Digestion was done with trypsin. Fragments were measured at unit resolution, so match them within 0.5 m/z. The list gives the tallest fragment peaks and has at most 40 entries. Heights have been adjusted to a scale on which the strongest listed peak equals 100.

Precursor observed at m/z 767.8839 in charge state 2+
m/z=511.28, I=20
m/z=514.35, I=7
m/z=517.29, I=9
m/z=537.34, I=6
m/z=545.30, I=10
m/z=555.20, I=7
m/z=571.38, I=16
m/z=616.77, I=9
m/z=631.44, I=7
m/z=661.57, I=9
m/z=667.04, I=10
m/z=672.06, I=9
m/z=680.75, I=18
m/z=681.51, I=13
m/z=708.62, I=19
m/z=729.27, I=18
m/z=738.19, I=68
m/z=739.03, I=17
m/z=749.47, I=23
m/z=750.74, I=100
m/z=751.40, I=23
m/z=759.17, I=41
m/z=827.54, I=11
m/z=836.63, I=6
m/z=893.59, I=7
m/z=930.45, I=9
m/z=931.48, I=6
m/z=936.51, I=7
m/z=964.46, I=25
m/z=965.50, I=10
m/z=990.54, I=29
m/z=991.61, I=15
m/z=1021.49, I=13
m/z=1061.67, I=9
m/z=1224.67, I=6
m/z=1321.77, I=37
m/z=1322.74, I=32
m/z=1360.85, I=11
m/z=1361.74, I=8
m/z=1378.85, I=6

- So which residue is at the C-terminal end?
  Arginine, i.e. R.

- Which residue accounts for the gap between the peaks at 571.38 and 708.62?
  That is a gap of 137.24, so it matches histidine (H) (residue mass 137.06).

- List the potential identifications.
  [Carbamidomethyl]-RPYAPGQHGPNQR, probability 85%; else another sequence or form, probability 15%

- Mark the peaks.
  * 759.17 = precursor-H2O++
* 1321.77 = y12
* 1322.74 = y12 isotope
* 990.54 = y9
* 964.46 = b8
* 511.28 = b9++
* 708.62 = y6
* 571.38 = y5
* 991.61 = y9 isotope
* 1021.49 = b9
* 1360.85 = b12
* 827.54 = b7
* 545.30 = b4
* 965.50 = b8 isotope
* 517.29 = a4
* 1061.67 = y10
* 661.57 = y12++
* 1361.74 = b12 isotope
* 936.51 = a8
* 893.59 = y8
* 514.35 = y4
* 836.63 = y7
* 1224.67 = y11